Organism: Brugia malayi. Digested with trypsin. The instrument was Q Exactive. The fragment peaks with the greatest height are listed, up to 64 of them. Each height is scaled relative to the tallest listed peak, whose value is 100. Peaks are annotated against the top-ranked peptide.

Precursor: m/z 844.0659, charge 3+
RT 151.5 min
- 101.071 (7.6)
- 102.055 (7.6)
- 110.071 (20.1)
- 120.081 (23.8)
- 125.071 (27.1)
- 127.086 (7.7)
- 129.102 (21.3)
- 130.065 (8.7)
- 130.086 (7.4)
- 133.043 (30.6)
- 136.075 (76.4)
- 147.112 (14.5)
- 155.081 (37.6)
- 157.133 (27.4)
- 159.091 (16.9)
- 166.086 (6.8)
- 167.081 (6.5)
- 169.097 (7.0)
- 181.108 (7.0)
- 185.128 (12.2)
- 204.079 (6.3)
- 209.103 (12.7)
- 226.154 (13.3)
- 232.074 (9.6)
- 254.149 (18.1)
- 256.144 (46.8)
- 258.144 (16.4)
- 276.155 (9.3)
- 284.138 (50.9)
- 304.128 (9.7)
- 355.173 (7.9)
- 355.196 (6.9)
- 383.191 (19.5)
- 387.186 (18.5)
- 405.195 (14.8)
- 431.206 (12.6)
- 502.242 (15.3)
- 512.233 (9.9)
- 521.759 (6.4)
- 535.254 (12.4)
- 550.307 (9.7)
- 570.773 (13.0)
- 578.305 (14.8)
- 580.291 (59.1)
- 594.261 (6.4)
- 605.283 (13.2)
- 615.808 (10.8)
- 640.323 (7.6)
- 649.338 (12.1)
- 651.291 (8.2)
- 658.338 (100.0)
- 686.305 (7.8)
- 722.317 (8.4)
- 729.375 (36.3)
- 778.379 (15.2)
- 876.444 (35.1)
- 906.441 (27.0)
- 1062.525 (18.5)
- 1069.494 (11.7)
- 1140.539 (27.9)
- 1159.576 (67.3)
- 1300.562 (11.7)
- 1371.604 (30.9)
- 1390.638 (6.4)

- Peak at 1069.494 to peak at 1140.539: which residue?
  The gap is 71.045, which matches alanine (A), residue mass 71.037.

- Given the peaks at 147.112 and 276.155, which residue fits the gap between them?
  Gap 129.043: glutamate (E), residue mass 129.043.

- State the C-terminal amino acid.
  Lysine, K.

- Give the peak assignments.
  147.112	y1
276.155	y2
405.195	y3
658.338	y6
729.375	y7
876.444	y8
1062.525	y9
1159.576	y10
580.291	y10^2
615.808	y11^2
1390.638	y12
185.128	b2
578.305	b6
649.338	b7
778.379	b8
906.441	b9
1069.494	b10
535.254	b10^2
1140.539	b11
570.773	b11^2
1300.562	b12
1371.604	b13
686.305	b13^2
129.102	y1-H2O
130.086	y1-NH3
258.144	y2-H2O
387.186	y3-H2O
640.323	y6-H2O
157.133	a2
550.307	a6
127.086	int PG-CO
155.081	int PG
169.097	int AP
181.108	int AH-CO
204.079	int AC[+57.0215]-CO
209.103	int AH
232.074	int AC[+57.0215]
254.149	int PGV
256.144	int PW-CO
284.138	int PW
355.173	int APW
383.191	int PGVE
431.206	int PWF
502.242	int APWF
512.233	int PGVEE
101.071	immonium Q
102.055	immonium E
110.071	immonium H
120.081	immonium F
133.043	immonium C(cam)
136.075	immonium Y
159.091	immonium W

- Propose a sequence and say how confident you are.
    ALGQAHAEQYAC[+57.0215]APWFAPGVEEK, probability 0.99

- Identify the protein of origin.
  Immunoglobulin I-set domain containing protein (Bm2092, A0A4E9FFJ6), residues 6039 to 6061 (shared; other genes: 1).